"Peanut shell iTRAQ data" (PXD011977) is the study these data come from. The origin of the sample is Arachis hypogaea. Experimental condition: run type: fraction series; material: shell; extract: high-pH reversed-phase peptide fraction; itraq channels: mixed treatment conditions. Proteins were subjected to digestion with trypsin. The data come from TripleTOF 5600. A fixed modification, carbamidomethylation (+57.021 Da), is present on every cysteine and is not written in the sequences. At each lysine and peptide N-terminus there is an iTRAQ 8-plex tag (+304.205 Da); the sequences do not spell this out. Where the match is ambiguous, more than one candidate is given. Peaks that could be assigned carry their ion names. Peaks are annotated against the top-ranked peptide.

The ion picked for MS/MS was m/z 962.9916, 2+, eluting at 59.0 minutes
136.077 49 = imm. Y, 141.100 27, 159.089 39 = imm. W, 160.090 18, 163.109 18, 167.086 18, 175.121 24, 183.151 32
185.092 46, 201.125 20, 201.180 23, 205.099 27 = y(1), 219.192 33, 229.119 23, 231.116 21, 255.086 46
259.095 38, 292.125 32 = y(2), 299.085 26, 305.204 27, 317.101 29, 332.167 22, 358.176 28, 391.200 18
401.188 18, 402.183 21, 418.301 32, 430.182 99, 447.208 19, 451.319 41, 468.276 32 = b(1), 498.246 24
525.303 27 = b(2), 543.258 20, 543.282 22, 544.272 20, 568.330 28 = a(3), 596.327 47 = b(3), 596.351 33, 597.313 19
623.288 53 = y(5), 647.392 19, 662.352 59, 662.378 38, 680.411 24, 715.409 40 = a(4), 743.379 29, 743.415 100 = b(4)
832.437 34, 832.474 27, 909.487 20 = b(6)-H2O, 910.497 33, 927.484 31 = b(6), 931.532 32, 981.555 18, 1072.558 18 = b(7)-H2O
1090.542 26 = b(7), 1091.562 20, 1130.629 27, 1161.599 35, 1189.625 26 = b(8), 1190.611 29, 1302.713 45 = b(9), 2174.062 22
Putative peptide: YGAFPSYVLPSFSW, confident
Precursor mass error: -1.4 ppm
Matched intensity: 32%
Bond coverage: 10 of 13
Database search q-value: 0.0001
Taxon: Arachis hypogaea
Order not shown by the fragments: P5-S6, P10-F12